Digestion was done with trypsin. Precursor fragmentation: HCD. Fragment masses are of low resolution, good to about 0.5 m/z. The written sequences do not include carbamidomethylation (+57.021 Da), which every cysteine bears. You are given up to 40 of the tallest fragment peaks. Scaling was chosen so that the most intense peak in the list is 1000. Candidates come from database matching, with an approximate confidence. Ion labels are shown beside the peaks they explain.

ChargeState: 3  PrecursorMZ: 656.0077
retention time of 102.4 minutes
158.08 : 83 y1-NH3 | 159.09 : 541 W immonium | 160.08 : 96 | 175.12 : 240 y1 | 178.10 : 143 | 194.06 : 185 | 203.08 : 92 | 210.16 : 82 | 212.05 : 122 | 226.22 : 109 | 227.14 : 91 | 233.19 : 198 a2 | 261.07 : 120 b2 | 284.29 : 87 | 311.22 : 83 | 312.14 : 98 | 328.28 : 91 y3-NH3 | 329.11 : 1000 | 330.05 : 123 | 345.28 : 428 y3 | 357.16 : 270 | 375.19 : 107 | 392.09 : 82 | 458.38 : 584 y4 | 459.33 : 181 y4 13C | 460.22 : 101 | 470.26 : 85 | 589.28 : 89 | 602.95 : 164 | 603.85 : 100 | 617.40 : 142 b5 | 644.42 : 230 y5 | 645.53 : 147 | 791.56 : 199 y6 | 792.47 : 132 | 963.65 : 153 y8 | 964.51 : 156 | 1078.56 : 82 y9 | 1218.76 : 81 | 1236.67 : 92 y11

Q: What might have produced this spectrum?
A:
1. FIENLLASDGDFWIGLR [very high]

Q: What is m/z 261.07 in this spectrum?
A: m/z 261.07 is assigned as b2, that is, the first 2 residues (FI), charge 1+.